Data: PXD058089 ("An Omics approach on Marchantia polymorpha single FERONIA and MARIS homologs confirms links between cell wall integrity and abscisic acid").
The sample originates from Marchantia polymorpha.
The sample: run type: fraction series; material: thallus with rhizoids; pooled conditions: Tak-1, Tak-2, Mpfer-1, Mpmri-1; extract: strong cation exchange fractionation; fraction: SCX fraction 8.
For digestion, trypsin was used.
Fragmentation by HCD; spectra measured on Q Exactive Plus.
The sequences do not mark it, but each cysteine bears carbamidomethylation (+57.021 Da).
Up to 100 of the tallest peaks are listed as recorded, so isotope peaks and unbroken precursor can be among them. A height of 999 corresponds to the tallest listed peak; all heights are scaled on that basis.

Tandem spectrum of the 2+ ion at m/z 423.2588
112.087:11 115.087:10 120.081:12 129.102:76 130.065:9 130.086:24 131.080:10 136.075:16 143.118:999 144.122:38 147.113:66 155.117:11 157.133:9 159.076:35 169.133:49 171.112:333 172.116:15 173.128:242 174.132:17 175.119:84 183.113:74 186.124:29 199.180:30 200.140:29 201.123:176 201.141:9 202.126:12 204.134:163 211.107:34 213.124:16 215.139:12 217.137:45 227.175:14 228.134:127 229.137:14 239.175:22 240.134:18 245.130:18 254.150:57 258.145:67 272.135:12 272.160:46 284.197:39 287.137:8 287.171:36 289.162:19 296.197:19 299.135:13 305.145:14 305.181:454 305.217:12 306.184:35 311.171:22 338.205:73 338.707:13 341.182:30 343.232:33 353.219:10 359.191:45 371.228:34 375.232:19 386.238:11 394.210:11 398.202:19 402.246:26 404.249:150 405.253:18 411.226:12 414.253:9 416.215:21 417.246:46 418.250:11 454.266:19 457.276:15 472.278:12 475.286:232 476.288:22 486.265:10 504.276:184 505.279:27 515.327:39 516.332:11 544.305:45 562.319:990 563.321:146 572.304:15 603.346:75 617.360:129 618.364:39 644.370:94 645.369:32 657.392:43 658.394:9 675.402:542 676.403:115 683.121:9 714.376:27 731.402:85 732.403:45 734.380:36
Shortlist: {"GLISAVTGK": "very strong, 99%"}
Monoisotopic mass: 844.5018 Da | Precursor error: +1.5 ppm | Share of listed intensity explained: 77% | Cleavages seen: 7 of 8 | Order not fixed by the main ion series: G1-L2
Fragment matches:
y1-H2O: 129.10
y1-NH3: 130.09
internal-SA-CO: 131.08
a2: 143.12
a2 isotope: 144.12
y1: 147.11
internal-SA: 159.08
b2: 171.11
b2 isotope: 172.12
internal-IS-CO: 173.13
internal-IS-CO isotope: 174.13
internal-IS-H2O: 183.11
y2-H2O: 186.12
internal-LI-CO: 199.18
internal-IS: 201.12
internal-IS isotope: 202.13
y2: 204.13
internal-LI: 227.18
internal-SAV-H2O: 240.13
internal-ISA-H2O: 254.15
internal-SAV: 258.15
internal-ISA: 272.16
b3: 284.20
y3-H2O: 287.17
y3: 305.18
y3 isotope: 306.18
y7²⁺: 338.21
y7²⁺ isotope: 338.71
a4: 343.23
b4-H2O: 353.22
internal-SAVT: 359.19
b4: 371.23
y4-H2O: 386.24
y4: 404.25
y4 isotope: 405.25
precursor-H2O²⁺: 414.25
y5-H2O: 457.28
y5: 475.29
y5 isotope: 476.29
y6-H2O: 544.31
y6: 562.32
y6 isotope: 563.32
y7-H2O: 657.39
y7-H2O isotope: 658.39
y7: 675.40
y7 isotope: 676.40
Looks chimeric with: LMVELSR/2 at m/z 424.24, with y1 175.12, b2 245.13, y3 375.23, y4 504.28, y5 603.35, y6 734.38